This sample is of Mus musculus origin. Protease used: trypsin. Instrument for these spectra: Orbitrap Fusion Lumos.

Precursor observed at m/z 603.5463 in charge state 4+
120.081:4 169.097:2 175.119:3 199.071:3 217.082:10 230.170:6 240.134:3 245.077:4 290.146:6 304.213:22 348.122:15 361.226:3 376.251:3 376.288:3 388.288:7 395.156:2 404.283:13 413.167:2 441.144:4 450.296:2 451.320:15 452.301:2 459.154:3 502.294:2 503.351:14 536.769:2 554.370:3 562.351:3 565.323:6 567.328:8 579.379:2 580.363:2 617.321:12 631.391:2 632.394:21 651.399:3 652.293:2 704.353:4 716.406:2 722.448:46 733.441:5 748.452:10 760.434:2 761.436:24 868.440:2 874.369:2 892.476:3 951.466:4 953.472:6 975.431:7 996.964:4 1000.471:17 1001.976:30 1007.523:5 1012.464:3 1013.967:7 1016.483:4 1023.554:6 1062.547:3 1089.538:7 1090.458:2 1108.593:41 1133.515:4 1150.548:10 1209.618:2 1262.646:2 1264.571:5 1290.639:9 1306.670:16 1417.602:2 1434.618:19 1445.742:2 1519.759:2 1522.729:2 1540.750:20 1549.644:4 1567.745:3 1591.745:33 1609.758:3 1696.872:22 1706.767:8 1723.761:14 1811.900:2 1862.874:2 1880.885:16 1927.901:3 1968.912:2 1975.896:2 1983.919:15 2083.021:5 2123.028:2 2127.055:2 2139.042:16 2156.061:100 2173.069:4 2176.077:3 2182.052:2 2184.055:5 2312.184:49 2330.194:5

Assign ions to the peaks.
120.081	imm. F
304.213	y(2) 2+
376.251	b(1)
451.320	y(1)
502.294	b(3)-H3PO4
617.321	b(4)-H3PO4
704.353	b(5)-H3PO4
722.448	y(3)
1007.523	b(7)-H3PO4
1023.554	y(5)
1209.618	y(7)
1290.639	b(10)-H3PO4
1306.670	y(8)
1445.742	y(9)-NH3
1591.745	b(12)-H3PO4
1696.872	y(11)
1706.767	b(13)-H3PO4
1811.900	y(12)
1862.874	b(14)-H3PO4

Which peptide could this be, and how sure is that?
(+304.21)-AGS(+79.97)DSFRPGEWDDRK(+304.21) - highly likely; (+304.21)-AGSDS(+79.97)FRPGEWDDRK(+304.21) - less likely
The site of the modification is ambiguous.

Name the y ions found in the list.
y1, y2, y3, y5, y7, y8, y11 and y12.

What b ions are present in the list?
b1.

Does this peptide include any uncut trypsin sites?
Uncut after R14; total 1.